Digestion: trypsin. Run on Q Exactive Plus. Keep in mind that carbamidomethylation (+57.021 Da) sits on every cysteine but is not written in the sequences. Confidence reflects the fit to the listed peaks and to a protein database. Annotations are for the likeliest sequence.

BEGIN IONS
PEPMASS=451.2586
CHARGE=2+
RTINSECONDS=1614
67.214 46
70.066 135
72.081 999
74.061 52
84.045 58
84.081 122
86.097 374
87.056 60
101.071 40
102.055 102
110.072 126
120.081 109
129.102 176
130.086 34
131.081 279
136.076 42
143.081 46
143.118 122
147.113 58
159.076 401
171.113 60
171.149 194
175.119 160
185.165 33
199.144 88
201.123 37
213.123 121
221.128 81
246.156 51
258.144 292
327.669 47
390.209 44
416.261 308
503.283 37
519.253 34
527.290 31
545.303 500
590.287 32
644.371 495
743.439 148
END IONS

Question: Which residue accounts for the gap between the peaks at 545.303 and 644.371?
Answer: Delta = 99.068; match: valine (V) (residue mass 99.068).

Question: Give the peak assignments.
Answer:
175.12 y1 +R
246.16 y2 +A
416.26 y4 +GL
545.30 y5 +E
644.37 y6 +V
743.44 y7 +V
159.08 b2 +SA
258.14 b3 +V
527.29 y5-H2O
131.08 a2
143.12 int(AV-CO)
171.11 int(AV)
171.15 int(VV-CO)
199.14 int(VV)
72.08 immonium V
84.05 immonium E-H2O
86.10 immonium L/I
102.06 immonium E

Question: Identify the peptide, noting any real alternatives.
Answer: SAVVEGLAR (confidence 99%)

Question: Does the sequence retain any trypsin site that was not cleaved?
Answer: The peptide contains none.

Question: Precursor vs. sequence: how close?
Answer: The calculated m/z is 451.2587, so the error is -0.3 ppm.